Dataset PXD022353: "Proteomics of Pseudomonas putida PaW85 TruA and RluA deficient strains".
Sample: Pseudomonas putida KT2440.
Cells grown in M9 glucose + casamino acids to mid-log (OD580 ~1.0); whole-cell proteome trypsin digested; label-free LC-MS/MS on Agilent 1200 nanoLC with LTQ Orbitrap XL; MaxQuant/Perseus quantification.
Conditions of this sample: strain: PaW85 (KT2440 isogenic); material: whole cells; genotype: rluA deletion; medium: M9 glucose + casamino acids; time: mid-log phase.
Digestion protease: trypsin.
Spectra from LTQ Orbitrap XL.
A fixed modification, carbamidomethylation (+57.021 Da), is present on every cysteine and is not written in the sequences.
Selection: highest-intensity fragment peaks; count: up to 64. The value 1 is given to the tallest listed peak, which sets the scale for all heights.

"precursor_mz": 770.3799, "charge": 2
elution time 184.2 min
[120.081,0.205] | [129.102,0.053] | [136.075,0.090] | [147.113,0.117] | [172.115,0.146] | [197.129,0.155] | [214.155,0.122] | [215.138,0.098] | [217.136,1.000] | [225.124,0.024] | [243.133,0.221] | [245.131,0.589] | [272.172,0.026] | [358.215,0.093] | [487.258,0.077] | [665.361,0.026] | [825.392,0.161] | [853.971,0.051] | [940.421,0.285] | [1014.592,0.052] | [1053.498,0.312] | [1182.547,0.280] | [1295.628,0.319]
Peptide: MILELDCGNSFIK (99%)
Modified residues: only the fixed ones
Theoretical neutral mass: 1538.7473 Da
Intensity explained: 86%
Backbone bonds with an ion: 7 of 12
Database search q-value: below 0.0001
Source protein: Type III pantothenate kinase (coaX, Q88QQ0)
Protein's organism: Pseudomonas putida
Measured neutral mass: 1538.745 Da
Order not fixed by the main ion series: M1-I2, G8-I12
Peaks accounted for: 147.113 -> y1 +K, 665.361 -> y6, 825.392 -> y7 +C, 940.421 -> y8 +D, 1053.498 -> y9 +L, 1182.547 -> y10 +E, 1295.628 -> y11 +L, 245.131 -> b2 +MI, 358.215 -> b3 +L, 487.258 -> b4 +E, 129.102 -> y1-H2O, 217.136 -> a2, 215.138 -> int. LE-CO, 225.124 -> int. LE-H2O, 243.133 -> int. LE, 120.081 -> immonium F